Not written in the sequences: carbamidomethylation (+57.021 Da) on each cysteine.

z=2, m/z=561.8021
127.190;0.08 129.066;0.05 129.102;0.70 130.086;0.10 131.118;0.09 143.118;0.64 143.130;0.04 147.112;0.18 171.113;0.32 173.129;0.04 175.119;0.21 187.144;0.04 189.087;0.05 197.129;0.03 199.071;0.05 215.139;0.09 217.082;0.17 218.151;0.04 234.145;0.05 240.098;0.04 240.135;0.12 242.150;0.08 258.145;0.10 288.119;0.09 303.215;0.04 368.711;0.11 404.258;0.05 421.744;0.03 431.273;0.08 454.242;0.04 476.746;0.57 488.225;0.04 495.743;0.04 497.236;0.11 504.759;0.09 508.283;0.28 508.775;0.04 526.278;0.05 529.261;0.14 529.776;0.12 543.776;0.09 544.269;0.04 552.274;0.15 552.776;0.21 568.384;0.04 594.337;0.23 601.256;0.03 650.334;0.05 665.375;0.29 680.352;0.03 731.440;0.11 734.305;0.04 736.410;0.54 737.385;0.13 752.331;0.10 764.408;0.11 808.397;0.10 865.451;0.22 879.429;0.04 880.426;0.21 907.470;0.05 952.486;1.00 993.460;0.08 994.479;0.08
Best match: AVSEAAYQKR
Estimated confidence: very high, 99%
Modified residues: none
Molecular formula: C48H79N15O16
Calculated monoisotopic mass: 1121.5829 Da
Precursor error: +6.0 ppm
Bonds covered: 9 of 9
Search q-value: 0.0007
Protein: Paired amphipathic helix protein Sin3a (Sin3a, A0A2B4SSN6)
Position in protein: 984-993
Measured neutral mass: 1121.590 Da
Peaks accounted for: 175.119 = y1, 303.215 = y2, 431.273 = y3, 594.337 = y4, 665.375 = y5, 736.410 = y6, 368.711 = y6(2+), 865.451 = y7, 952.486 = y8, 476.746 = y8(2+), 526.278 = y9(2+), 171.113 = b2, 258.145 = b3, 529.261 = b6, 240.135 = b3-H2O, 143.118 = a2, 189.087 = int SE-CO, 199.071 = int SE-H2O, 217.082 = int SE, 288.119 = int SEA

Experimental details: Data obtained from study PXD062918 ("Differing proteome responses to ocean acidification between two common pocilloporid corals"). The biological source of the sample is Stylophora pistillata. Sample details: material: whole body tissue; treatment: seawater pCO2 ~480 ppm (control); time: 62 days; medium: seawater at 28 C; method: Q Exactive HF, label-free. Protein digestion was performed with trypsin. Fragmentation method: HCD.